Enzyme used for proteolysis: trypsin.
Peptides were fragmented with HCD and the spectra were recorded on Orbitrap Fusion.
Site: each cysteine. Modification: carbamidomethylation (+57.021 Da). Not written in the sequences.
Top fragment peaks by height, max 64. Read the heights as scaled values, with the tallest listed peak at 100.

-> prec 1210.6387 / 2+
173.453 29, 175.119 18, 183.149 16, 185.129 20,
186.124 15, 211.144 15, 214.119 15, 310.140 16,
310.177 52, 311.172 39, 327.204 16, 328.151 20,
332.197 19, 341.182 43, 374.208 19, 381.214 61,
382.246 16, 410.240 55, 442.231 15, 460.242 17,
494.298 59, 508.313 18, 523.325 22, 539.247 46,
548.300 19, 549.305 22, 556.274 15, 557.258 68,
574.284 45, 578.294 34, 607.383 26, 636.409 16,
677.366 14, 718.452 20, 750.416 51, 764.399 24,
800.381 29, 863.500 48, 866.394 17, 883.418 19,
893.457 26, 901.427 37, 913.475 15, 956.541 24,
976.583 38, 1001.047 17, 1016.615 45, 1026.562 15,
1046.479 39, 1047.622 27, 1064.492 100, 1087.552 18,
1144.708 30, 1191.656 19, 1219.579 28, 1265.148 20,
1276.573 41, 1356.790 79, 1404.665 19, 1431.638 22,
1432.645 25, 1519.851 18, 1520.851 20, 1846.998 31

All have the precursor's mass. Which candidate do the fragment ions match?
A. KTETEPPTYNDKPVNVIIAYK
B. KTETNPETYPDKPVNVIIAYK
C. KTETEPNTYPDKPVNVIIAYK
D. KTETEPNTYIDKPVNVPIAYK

B.

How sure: 99%
Identified fragments:
  310.177 y2+
  381.214 y3+
  494.298 y4+
  607.383 y5+
  1016.615 y9+
  1144.708 y10+
  1356.790 y12+
  1519.851 y13+
  1846.998 y16+
  460.242 b4+
  574.284 b5+
  800.381 b7+
  901.427 b8+
  1064.492 b9+
  1276.573 b11+
  1404.665 b12+
  1087.552 y19-NH3++
  341.182 b3-H2O+
  442.231 b4-H2O+
  556.274 b5-H2O+
  557.258 b5-NH3+
  883.418 b8-H2O+
  1046.479 b9-H2O+
  185.129 int(IA)
  186.124 int(VN-CO)
  214.119 int(VN)
  310.140 int(PET-H2O)
  311.172 int(PVN)
  327.204 int(NVI)
  328.151 int(PET)
  410.240 int(PVNV)
  523.325 int(PVNVI)
  636.409 int(PVNVII)
  1520.851 y13+ 13C